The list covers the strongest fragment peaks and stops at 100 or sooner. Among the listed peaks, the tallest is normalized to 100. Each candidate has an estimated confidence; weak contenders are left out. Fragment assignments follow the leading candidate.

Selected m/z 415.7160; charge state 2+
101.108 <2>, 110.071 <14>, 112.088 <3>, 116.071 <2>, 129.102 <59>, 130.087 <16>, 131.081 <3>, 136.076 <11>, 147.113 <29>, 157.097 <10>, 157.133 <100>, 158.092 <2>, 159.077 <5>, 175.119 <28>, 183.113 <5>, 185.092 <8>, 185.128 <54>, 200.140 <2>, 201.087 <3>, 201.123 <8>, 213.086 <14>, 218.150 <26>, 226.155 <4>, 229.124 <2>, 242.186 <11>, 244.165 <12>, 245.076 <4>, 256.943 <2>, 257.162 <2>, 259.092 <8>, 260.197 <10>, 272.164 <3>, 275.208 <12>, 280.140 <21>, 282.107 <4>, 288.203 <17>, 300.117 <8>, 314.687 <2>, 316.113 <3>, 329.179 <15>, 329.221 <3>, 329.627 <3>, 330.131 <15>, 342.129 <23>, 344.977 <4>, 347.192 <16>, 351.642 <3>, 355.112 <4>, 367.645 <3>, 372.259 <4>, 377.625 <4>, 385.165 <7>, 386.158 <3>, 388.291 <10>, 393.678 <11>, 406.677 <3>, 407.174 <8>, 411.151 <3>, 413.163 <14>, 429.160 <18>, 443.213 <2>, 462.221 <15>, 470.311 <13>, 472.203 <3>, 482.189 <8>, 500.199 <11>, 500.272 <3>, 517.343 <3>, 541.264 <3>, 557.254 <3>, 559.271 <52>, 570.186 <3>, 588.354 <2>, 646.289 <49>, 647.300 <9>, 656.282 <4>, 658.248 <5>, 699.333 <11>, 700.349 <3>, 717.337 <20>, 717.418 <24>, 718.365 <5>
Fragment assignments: 147.11: y1 | 218.15: y2 | 347.19: y3 | 462.22: y4 | 559.27: y5 | 280.14: y5++ | 717.34: y7 | 185.13: b2 | 272.16: b3 | 129.10: y1-H2O | 130.09: y1-NH3 | 200.14: y2-H2O | 201.12: y2-NH3 | 329.18: y3-H2O | 541.26: y5-H2O | 699.33: y7-H2O | 157.13: a2 | 244.17: a3 | 131.08: int AS-CO | 157.10: int SP-CO | 159.08: int AS | 185.09: int SP | 201.09: int EA | 213.09: int PD | 245.08: int DE | 282.11: int SPD-H2O | 300.12: int SPD | 316.11: int DEA | 342.13: int PDE | 429.16: int SPDE | 101.11: immonium K
Interpretation: LASPDEAK [near certain, 99%]
Modifications: none
Precursor error: -0.8 ppm
Intensity explained: 59%
Measured neutral mass: 829.417 Da
Stretches of unproven order: none

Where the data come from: Protein digestion was performed with trypsin. These spectra were measured on Q Exactive.